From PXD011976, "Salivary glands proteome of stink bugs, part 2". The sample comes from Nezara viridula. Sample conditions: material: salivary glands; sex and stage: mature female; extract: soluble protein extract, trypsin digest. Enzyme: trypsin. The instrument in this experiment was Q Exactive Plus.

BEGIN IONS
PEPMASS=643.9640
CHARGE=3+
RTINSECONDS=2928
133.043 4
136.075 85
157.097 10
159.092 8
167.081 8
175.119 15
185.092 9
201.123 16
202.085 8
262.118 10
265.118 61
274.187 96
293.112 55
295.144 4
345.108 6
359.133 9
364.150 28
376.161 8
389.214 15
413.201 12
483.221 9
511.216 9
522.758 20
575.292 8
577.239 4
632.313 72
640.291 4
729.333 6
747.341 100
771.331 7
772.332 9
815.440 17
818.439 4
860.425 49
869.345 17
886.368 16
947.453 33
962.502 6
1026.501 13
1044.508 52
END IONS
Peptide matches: {"YEAFFNNPSIDGWDVR": "99%"}
Theoretical neutral mass: 1928.8693 Da; Precursor mass error: +0.4 ppm; Matched intensity: 93%; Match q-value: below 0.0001; Taxon: Nezara viridula
Peaks accounted for: y1+ +R (175.119) | y2+ +V (274.187) | y3+ +D (389.214) | y4+ +W (575.292) | y5+ +G (632.313) | y6+ +D (747.341) | y7+ +I (860.425) | y8+ +S (947.453) | y9+ +P (1044.508) | y9++ (522.758) | b2+ +YE (293.112) | b3+ +A (364.150) | b4+ +F (511.216) | b6+ +FN (772.332) | b7+ +N (886.368) | y6-H2O+ (729.333) | y9-H2O+ (1026.501) | b7-NH3+ (869.345) | a2+ (265.118) | a4+ (483.221) | int(PS-CO) (157.097) | int(PS-H2O) (167.081) | int(PS) (185.092) | int(SI) (201.123) | int(FN) (262.118) | int(FF) (295.144) | int(DGW) (359.133) | int(FNN) (376.161) | int(PSID) (413.201) | Y immonium (136.075) | W immonium (159.092)